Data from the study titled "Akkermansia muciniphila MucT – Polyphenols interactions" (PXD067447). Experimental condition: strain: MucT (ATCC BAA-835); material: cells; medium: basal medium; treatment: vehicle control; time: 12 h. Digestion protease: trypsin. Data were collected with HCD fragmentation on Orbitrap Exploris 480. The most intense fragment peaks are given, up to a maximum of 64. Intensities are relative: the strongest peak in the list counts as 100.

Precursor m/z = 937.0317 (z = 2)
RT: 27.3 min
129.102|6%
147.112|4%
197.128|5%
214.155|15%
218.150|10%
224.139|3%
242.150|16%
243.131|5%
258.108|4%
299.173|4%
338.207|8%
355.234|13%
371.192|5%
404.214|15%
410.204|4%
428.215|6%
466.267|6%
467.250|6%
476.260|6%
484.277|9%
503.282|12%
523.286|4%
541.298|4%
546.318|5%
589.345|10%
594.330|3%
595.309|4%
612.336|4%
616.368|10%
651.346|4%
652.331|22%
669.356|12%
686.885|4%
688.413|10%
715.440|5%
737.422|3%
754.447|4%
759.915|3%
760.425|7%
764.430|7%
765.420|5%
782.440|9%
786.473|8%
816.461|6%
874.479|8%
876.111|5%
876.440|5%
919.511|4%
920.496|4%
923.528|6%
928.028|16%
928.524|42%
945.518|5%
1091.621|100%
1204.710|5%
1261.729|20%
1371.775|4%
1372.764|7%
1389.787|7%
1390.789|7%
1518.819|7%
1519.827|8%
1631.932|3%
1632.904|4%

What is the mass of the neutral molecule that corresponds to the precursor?
1872.049 Da. Working: subtract the proton mass 1.00728 from the m/z, then multiply by 2.

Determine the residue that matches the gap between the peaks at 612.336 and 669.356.
The spacing of 57.020 matches glycine (G), whose residue mass is 57.021.

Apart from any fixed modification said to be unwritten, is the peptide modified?
No, none to report.

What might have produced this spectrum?
1) QLLEQGIPAHAVIVGEAK (confidence 0.99)

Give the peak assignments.
| m/z | ion |
|---|---|
| 129.10 | y(1)-H2O |
| 147.11 | y(1) |
| 214.16 | a(2) |
| 218.15 | y(2) |
| 224.14 | b(2)-H2O |
| 242.15 | b(2) |
| 258.11 | internal-EQ |
| 299.17 | internal-QGI |
| 338.21 | b(3)-NH3 |
| 355.23 | b(3) |
| 371.19 | internal-LEQ |
| 404.21 | y(4) |
| 428.22 | internal-LEQG |
| 466.27 | b(4)-H2O |
| 467.25 | b(4)-NH3 |
| 476.26 | internal-PAHAV |
| 484.28 | b(4) |
| 503.28 | y(5) |
| 546.32 | y(11)++ |
| 589.35 | internal-PAHAVI |
| 594.33 | b(5)-H2O |
| 595.31 | b(5)-NH3 |
| 612.34 | b(5) |
| 616.37 | y(6) |
| 651.35 | b(6)-H2O |
| 652.33 | b(6)-NH3 |
| 669.36 | b(6) |
| 686.89 | y(14)-NH3++ |
| 715.44 | y(7) |
| 754.45 | a(7) |
| 759.92 | y(15)++ |
| 764.43 | b(7)-H2O |
| 765.42 | b(7)-NH3 |
| 782.44 | b(7) |
| 786.47 | y(8) |
| 816.46 | y(16)++ |
| 923.53 | y(9) |
| 928.03 | p-H2O++ |
| 928.52 | p-NH3++ |
| 1091.62 | y(11) |
| 1204.71 | y(12) |
| 1261.73 | y(13) |
| 1371.78 | y(14)-H2O |
| 1372.76 | y(14)-NH3 |
| 1389.79 | y(14) |
| 1390.79 | y(14) isotope |
| 1518.82 | y(15) |
| 1519.83 | y(15) isotope |

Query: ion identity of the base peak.
The ion y(11) accounts for m/z 1091.621: the last 11 residues (PAHAVIVGEAK), charge 1+.

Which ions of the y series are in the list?
y1, y2, y4, y5, y6, y7, y8, y9, y11, y12, y13, y14, y15 and y16.